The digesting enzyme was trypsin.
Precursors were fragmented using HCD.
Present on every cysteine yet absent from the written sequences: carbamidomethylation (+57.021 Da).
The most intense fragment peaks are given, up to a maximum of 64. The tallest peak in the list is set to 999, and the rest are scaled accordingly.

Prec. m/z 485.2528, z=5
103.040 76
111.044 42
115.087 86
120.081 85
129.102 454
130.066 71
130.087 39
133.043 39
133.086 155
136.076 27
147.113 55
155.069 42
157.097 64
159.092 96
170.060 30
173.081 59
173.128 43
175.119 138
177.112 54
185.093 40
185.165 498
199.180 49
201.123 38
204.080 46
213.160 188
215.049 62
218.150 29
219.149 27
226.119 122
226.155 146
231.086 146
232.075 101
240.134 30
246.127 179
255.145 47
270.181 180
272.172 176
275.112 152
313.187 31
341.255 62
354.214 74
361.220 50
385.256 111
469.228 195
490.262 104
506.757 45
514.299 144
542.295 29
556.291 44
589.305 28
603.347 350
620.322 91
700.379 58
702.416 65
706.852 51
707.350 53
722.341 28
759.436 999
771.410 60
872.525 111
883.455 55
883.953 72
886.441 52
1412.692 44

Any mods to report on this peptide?
The answer is no.

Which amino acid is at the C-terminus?
R = arginine.

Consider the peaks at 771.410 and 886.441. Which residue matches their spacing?
Taking the difference yields 115.031, in agreement with aspartate (D), residue mass 115.027.

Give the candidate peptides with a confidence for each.
ACISPKPQKPWDKDAWEIPR (secure)

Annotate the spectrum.
175.119 (y1+) | 272.172 (y2+) | 385.256 (y3+) | 514.299 (y4+) | 700.379 (y5+) | 771.410 (y6+) | 886.441 (y7+) | 1412.692 (y11+) | 706.852 (y11++) | 883.455 (y14++) | 589.305 (y14+++) | 232.075 (b2+) | 255.145 (y2-NH3+) | 204.080 (a2+) | 133.043 (imm. C(cam)) | 159.092 (imm. W) | 707.350 (y11++ isotope) | 883.953 (y14++ isotope)

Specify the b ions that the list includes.
b2.

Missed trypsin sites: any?
1 left uncut: after K13.

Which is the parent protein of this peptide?
Tyrosine-protein kinase Lyn (LYN, P07948), residues 225 to 244.

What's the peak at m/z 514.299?
m/z 514.299: y4+, the last 4 residues (EIPR), charge 1+.